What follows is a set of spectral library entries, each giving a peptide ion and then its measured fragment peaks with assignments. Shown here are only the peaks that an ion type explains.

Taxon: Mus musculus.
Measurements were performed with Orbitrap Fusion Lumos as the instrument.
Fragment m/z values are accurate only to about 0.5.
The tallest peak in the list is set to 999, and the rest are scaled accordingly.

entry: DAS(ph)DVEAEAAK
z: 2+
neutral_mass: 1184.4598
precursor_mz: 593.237
m/z	RelativeIntensity	Annotation
129.09	382	y(1)-H2O
147.04	375	y(1)
159.03	629	a(2)
187.09	372	b(2)
218.10	342	y(2)
256.19	436	b(3)-H3PO4
371.10	665	b(4)-H3PO4
418.20	357	y(4)
489.22	652	y(5)
618.25	999	y(6)
619.25	283	y(6) isotope
$$$$
Estimated confidence: very high

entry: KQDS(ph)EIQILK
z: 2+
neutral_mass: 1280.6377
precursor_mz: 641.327
m/z	RelativeIntensity	Annotation
129.07	999	y(1)-H2O
147.03	900	y(1)
260.13	687	y(2)
455.96	815	y(7)²⁺
$$$$
Estimated confidence: very high

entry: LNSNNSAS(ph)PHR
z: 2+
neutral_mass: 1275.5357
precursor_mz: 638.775
m/z	RelativeIntensity	Annotation
175.07	863	y(1)
211.08	427	b(2)-NH3
228.09	623	b(2)
298.09	310	b(3)-NH3
409.26	999	y(3)
478.14	566	y(4)-H3PO4
549.26	758	y(5)-H3PO4
576.05	366	y(4)
589.88	523	p-H3PO4²⁺
636.25	525	y(6)-H3PO4
750.31	409	y(7)-H3PO4
951.39	765	y(9)-H3PO4
952.32	354	y(9)-H3PO4 isotope
$$$$
Estimated confidence: very high

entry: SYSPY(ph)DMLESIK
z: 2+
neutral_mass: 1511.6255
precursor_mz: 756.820
m/z	RelativeIntensity	Annotation
129.07	124	y(1)-H2O
130.03	147	y(1)-NH3
136.03	334	imm(Y)
147.11	267	y(1)
223.05	749	a(2)
251.10	233	b(2)
260.09	105	y(2)
330.09	134	y(3)-NH3
347.09	163	y(3)
588.41	999	y(9)²⁺
835.38	102	y(7)
1078.36	135	y(8)
1175.31	119	y(9)
$$$$
Estimated confidence: high
Competing matches: SYS(ph)PYDMLESIK (very low)